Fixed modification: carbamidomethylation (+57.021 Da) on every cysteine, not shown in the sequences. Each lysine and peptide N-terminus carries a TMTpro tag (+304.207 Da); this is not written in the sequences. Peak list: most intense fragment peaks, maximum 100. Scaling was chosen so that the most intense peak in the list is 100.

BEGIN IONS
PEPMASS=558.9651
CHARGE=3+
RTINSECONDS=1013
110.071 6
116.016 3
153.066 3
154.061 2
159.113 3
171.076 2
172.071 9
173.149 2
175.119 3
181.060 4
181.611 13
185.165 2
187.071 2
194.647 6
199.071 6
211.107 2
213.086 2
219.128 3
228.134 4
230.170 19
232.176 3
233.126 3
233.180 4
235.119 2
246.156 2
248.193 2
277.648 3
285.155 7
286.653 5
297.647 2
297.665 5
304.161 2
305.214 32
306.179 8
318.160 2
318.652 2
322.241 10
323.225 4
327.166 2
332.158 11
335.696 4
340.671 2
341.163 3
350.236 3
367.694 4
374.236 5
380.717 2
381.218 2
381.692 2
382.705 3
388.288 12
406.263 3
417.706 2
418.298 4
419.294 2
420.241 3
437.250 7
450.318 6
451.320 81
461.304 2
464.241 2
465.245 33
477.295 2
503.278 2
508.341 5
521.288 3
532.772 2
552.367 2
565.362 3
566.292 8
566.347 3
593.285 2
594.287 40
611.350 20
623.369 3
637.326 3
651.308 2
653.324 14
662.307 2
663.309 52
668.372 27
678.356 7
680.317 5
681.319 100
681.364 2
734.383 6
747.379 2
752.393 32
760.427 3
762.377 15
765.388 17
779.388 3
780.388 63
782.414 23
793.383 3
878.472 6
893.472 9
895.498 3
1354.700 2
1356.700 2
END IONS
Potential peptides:
#1 CESVINGCK: 99%
Mods: only the fixed ones; Molecular formula: C57[13C]14H121N15[15N]4O22S2; Matched intensity: 69%; Bond coverage: 8 of 8; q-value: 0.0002; Protein: Neurogenic locus notch homolog protein 1 (NOTCH1, P46531); Order taken from the database: none
Explained peaks: int. NG (172.071); int. IN (228.134); int. ING (285.155); y2-NH3(2+) (297.665); cleaved tag (305.214); y2(2+) (306.179); a1 (437.250); y1 (451.320); b1 (465.245); a2 (566.292); b2 (594.287); y2 (611.350); a3 (653.324); b3-H2O (663.309); y3 (668.372); b3 (681.319); a4 (752.393); b4-H2O (762.377); y4-NH3 (765.388); b4 (780.388); y4 (782.414); y5-NH3 (878.472); b5 (893.472); y5 (895.498)

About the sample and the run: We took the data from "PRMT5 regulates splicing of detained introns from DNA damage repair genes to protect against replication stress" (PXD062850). organism=Homo sapiens. Urea lysis, reduction and alkylation, chloroform-methanol precipitation, LysC/trypsin digestion, TMT labelling, basic pH reversed-phase fractionation (96 concatenated to 24, 12 analysed), LC-MS/MS on Orbitrap Eclipse. Sample conditions: material: Merkel cell carcinoma cells. The protein sample was treated with trypsin for digestion. Recorded with HCD fragmentation (instrument: Orbitrap Eclipse).